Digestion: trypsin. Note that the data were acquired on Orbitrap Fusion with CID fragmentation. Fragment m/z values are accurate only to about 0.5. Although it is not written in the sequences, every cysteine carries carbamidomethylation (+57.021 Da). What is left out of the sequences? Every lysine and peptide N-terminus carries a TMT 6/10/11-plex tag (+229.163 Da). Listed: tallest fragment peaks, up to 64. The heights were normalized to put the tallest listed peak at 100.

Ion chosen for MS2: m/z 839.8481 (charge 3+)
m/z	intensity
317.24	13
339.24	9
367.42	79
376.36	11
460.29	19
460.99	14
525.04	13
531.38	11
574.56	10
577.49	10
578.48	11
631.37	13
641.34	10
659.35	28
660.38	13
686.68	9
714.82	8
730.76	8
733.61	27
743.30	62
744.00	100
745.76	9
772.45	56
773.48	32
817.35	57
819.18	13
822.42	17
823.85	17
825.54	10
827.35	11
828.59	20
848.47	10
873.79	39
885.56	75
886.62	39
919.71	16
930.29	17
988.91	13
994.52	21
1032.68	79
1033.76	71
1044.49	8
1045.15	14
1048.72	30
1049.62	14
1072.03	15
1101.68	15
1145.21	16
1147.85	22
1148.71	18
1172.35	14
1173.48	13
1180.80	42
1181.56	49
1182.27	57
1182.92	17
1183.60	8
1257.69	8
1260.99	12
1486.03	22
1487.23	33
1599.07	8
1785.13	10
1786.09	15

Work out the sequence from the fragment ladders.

The 3+ precursor at m/z 839.8481 corresponds to a neutral mass of 2516.522 Da.

y ladder from the C-terminus, baseline water + proton = 19.018:
y1 376.36: +357.34 = K(+229.16)
y2 733.61: +357.25 = K(+229.16)
y3 848.47: +114.86 = D
y4 919.71: +71.24 = A
y5 1048.72: +129.01 = E
y6 1147.85: +99.13 = V
y7 1260.99: +113.14 = L/I
y9 1486.03: +225.04 = a gap that could be P + Q
Remaining mass between the last y ion and MH+: 1031.50 = a gap (residues unknown)

b series, N-terminal residue first, counted from a proton (1.007):
b1 317.24: +316.23 = S with the terminal +229.16
b3 531.38: +214.14 = a gap that could be D + V, or L/I + T
b4 659.35: +127.97 = Q
b5 772.45: +113.10 = L/I
b6 885.56: +113.11 = L/I
b7 1032.68: +147.12 = F
b9 1257.69: +225.01 = a gap that could be P + Q
b 1599.07: +341.38 = a gap (residues unknown)
b 1785.13: +186.06 = a gap that could be W, or A + D, or E + G, or S + V
Delta (MH+ - H2O - last b): 714.39 = maybe K(+229.16) + K(+229.16)

That gives S(214.14 Da)QLLF(225.01 Da)LVEADKK; these steps do not settle the rest. Read L as L or I.

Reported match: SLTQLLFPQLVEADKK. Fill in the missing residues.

Gap 214.14 -> LT (214.132)
Gap 225.01 -> PQ (225.111)
Calculated mass 2516.519 Da; observed 2516.522 Da.

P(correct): 0.99
Interpreted peaks: {"376.36": "y1", "733.61": "y2", "367.42": "y2(2+)", "848.47": "y3", "919.71": "y4", "460.29": "y4(2+)", "1048.72": "y5", "525.04": "y5(2+)", "1147.85": "y6", "574.56": "y6(2+)", "1260.99": "y7", "1486.03": "y9", "743.30": "y9(2+)", "817.35": "y10(2+)", "873.79": "y11(2+)", "930.29": "y12(2+)", "994.52": "y13(2+)", "1044.49": "y14(2+)", "317.24": "b1", "531.38": "b3", "659.35": "b4", "772.45": "b5", "885.56": "b6", "1032.68": "b7", "1257.69": "b9", "1599.07": "b12", "1785.13": "b14", "1072.03": "b15(2+)", "641.34": "b4-18", "631.37": "a4 or y7(2+)", "660.38": "b4+i", "773.48": "b5+i", "886.62": "b6+i", "1049.62": "y5+i", "1148.71": "y6+i"}